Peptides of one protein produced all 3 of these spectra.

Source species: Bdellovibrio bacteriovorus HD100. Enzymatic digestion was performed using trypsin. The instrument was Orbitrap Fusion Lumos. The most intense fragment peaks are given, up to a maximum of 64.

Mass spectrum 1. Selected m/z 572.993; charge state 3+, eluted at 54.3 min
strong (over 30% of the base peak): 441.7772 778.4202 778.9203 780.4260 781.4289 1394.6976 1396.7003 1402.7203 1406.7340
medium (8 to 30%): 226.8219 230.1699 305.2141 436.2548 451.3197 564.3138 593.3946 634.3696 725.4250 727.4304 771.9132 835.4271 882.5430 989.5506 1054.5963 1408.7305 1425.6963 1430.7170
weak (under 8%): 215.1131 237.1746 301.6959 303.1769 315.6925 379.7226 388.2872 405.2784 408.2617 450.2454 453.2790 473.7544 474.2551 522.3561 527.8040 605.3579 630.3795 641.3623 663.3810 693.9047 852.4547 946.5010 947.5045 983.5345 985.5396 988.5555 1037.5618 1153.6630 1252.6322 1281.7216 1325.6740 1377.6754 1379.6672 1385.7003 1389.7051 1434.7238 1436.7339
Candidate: (tmtpro)-MQVGDK(tmtpro)FAGR (high, 99%)
Peaks accounted for: 303.1769 (y3+ +AGR), 450.2454 (y4+ +F), 882.5430 (y5+ +K(tmtpro)), 441.7772 (y5++), 1054.5963 (y7+ +GD), 527.8040 (y7++), 1153.6630 (y8+ +V), 1281.7216 (y9+ +Q), 641.3623 (y9++), 436.2548 (b1+ +(tmtpro)-M), 564.3138 (b2+ +Q), 663.3810 (b3+ +V), 835.4271 (b5+ +GD), 634.3696 (b6++ +K(tmtpro)), 215.1131 (y2-NH3+), 1037.5618 (y7-NH3+), 408.2617 (a1+), 305.2141 (intact tag)

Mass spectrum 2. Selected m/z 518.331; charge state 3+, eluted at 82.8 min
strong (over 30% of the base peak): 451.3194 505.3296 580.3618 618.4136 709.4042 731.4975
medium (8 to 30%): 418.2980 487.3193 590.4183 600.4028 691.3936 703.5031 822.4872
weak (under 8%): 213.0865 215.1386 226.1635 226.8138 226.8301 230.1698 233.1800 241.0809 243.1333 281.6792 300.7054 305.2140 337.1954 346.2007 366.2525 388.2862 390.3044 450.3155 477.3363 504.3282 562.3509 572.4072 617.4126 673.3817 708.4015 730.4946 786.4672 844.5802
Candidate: (tmtpro)-LSLIIEEK(tmtpro) (high, 99%)
Peaks accounted for: 451.3194 (y1+ +K(tmtpro)), 226.1635 (y1++), 580.3618 (y2+ +E), 709.4042 (y3+ +E), 822.4872 (y4+ +I), 418.2980 (b1+ +(tmtpro)-L), 505.3296 (b2+ +S), 618.4136 (b3+ +L), 731.4975 (b4+ +I), 844.5802 (b5+ +I), 562.3509 (y2-H2O+), 281.6792 (y2-H2O++), 691.3936 (y3-H2O+), 346.2007 (y3-H2O++), 487.3193 (b2-H2O+), 600.4028 (b3-H2O+), 390.3044 (a1+), 477.3363 (a2+), 590.4183 (a3+), 703.5031 (a4+), 215.1386 (int. IE-CO), 243.1333 (int. IE), 305.2140 (intact tag)

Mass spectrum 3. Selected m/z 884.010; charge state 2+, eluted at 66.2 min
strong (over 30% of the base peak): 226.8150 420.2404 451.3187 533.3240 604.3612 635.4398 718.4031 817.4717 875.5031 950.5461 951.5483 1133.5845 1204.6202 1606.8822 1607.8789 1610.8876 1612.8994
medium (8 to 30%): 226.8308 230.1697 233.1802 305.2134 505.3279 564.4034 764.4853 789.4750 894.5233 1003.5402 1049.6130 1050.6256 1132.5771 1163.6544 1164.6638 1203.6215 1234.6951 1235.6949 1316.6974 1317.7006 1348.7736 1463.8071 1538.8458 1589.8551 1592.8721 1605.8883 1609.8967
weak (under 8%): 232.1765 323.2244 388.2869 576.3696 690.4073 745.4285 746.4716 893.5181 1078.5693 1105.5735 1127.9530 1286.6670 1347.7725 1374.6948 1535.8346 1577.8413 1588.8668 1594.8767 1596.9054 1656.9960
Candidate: (tmtpro)-DIANVGEEALK(tmtpro) (high, 99%)
Peaks accounted for: 451.3187 (y1+ +K(tmtpro)), 564.4034 (y2+ +L), 635.4398 (y3+ +A), 764.4853 (y4+ +E), 893.5181 (y5+ +E), 950.5461 (y6+ +G), 1049.6130 (y7+ +V), 1163.6544 (y8+ +N), 1234.6951 (y9+ +A), 1347.7725 (y10+ +I), 420.2404 (b1+ +(tmtpro)-D), 533.3240 (b2+ +I), 604.3612 (b3+ +A), 718.4031 (b4+ +N), 817.4717 (b5+ +V), 1003.5402 (b7+ +GE), 1132.5771 (b8+ +E), 1203.6215 (b9+ +A), 1316.6974 (b10+ +L), 746.4716 (y4-H2O+), 505.3279 (a2+), 576.3696 (a3+), 690.4073 (a4+), 789.4750 (a5+), 875.5031 (precursor-NH3++), 305.2134 (intact tag), 951.5483 (y6+ isotope), 1204.6202 (b9+ isotope)

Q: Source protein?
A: DNA-directed RNA polymerase subunit beta (rpoB, Q6MJ09).

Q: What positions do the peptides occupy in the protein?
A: DIANVGEEALK (875-885), LSLIIEEK (967-974), MQVGDKFAGR (1101-1110).

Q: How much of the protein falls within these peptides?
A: In residues: 29 of 1412, or 2%.